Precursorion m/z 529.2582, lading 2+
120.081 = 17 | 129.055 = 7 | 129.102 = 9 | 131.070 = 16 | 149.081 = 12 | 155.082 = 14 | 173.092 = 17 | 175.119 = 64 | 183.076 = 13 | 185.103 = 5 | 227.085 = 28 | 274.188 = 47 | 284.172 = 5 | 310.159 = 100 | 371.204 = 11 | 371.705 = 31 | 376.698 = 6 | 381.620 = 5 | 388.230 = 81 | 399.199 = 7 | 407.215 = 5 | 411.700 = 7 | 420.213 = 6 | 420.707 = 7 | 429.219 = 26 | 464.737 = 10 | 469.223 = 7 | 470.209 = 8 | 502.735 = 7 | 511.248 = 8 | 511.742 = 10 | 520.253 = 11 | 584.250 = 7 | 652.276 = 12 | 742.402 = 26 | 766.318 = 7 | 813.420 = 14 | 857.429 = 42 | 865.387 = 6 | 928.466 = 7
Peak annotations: y1 = 175.12, y2 = 274.19, y3 = 388.23, y4 = 742.40, y4++ = 371.71, y5 = 857.43, y5++ = 429.22, y6 = 928.47, y6++ = 464.74, y3-NH3 = 371.20, y5-H2O++ = 420.21, y5-NH3++ = 420.71, b2-H2O = 183.08, b4-H2O = 652.28, b5-H2O = 766.32, b6-H2O = 865.39, a2 = 173.09, precursor-H2O++ = 520.25, internal-K(+226.08)N = 469.22, internal-DK(+226.08) = 470.21, internal-DK(+226.08)N = 584.25
Sequence: EADK(+226.08)NVR, 0.90
Elemental formula: C43H72N14O15S
Matched intensity: 61%
Bonds covered: 6 of 6
Protein: Transgelin (Chd64, Q9VZI1)
Residues: 145-151
Protein's organism: Drosophila melanogaster
Neutral mass: 1056.502 Da
Stretches of unproven order: none

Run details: The origin of the sample is Drosophila melanogaster. Sample conditions: material: ovary; genotype: transgenic Zucchini-TurboID; treatment: bait: Zucchini-TurboID; extract: streptavidin-enriched biotinylated peptides. Proteins were cut into peptides with trypsin. Acquisition: HCD on Orbitrap Eclipse.